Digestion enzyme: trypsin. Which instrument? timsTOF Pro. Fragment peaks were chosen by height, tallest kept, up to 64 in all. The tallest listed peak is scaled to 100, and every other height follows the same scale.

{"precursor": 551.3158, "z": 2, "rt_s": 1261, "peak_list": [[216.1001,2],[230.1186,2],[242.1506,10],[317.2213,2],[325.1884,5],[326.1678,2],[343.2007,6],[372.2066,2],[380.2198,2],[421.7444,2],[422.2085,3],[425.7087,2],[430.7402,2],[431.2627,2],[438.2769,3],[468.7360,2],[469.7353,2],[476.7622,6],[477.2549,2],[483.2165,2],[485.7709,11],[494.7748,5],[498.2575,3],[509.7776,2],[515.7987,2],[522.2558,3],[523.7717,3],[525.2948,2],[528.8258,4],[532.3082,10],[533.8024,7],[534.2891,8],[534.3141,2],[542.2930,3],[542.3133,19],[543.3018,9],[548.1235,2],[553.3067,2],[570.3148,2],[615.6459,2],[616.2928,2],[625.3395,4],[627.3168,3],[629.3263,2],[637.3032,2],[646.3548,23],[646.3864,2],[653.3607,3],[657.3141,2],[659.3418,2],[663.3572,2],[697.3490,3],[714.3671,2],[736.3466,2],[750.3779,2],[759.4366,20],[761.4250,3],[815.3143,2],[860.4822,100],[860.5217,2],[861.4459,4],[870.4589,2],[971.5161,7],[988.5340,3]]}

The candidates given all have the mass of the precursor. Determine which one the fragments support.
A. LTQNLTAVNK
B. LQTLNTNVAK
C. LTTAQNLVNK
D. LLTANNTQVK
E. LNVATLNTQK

Answer: B
The matched b and y ions number 8 for A, 13 for B, 3 for C, 2 for D and 2 for E.

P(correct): 99%
Labelled peaks:
  317.2213 y3
  431.2627 y4
  532.3082 y5
  646.3548 y6
  759.4366 y7
  380.2198 y7^2+
  860.4822 y8
  430.7402 y8^2+
  988.5340 y9
  494.7748 y9^2+
  242.1506 b2
  343.2007 b3
  570.3148 b5
  629.3263 y6-17
  421.7444 y8-18^2+
  971.5161 y9-17
  485.7709 y9-18^2+
  325.1884 b3-18
  326.1678 b3-17
  438.2769 b4-18
  553.3067 b5-17
  653.3607 b6-18
  542.3133 p-18^2+
  216.1001 int. NT